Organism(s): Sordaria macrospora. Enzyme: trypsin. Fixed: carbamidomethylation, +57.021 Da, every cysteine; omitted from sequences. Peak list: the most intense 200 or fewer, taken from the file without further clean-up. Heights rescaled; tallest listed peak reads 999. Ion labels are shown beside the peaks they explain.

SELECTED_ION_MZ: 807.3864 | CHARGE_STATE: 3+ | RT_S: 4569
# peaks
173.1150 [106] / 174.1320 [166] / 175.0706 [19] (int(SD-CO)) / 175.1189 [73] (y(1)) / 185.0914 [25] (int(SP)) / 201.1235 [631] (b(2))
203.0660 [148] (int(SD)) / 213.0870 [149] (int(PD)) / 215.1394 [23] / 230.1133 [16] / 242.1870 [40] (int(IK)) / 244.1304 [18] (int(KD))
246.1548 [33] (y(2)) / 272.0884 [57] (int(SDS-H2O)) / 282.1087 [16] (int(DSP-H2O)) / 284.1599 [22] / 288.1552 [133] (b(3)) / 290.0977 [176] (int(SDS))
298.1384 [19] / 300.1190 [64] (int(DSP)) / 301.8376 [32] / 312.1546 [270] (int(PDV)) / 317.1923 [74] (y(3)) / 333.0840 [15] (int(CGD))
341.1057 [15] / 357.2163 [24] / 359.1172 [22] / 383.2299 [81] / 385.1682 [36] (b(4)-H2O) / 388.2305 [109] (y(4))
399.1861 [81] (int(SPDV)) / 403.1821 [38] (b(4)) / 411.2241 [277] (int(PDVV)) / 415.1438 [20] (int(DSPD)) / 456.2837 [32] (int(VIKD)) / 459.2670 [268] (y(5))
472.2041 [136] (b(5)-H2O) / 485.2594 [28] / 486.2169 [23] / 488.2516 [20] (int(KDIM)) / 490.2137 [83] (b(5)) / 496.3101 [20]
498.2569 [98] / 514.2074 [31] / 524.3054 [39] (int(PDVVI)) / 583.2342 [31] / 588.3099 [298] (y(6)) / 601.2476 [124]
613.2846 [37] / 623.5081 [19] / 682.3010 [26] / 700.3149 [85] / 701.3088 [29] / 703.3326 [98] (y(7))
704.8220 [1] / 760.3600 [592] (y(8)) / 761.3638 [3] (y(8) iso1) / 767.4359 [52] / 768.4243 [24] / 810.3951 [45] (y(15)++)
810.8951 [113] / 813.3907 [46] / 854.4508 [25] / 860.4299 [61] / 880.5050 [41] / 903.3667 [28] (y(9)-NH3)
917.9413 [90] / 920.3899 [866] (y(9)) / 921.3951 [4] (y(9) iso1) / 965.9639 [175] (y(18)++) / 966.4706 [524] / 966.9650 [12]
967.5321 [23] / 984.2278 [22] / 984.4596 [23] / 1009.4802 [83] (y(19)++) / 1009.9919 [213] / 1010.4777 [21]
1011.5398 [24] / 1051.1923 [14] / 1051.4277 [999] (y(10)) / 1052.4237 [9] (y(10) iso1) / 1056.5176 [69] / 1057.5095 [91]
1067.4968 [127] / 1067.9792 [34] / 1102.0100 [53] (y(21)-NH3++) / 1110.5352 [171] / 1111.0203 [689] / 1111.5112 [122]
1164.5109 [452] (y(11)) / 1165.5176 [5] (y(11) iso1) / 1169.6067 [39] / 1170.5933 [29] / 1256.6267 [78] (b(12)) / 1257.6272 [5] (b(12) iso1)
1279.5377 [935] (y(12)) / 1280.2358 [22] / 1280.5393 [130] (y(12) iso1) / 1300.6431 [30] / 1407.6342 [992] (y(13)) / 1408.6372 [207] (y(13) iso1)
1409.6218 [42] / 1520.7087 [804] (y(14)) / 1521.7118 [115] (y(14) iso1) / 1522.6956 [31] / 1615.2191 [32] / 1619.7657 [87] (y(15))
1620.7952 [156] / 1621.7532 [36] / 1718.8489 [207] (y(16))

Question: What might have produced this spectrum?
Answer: SLSDSPDVVIKDIMCGDEAAAAR [very high, 99%]

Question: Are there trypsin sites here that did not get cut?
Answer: The number of missed sites is 1: after K11.

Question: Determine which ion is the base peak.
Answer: The ion at m/z 1051.4277 is y(10), corresponding to the last 10 residues (MCGDEAAAAR), charge 1+.

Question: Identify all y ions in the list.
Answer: y1, y2, y3, y4, y5, y6, y7, y8, y9, y10, y11, y12, y13, y14, y15, y16, y18 and y19.

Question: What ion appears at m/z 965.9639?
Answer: The peak at m/z 965.9639 is the ion y(18)++, which here means the last 18 residues (PDVVIKDIMCGDEAAAAR), charge 2+.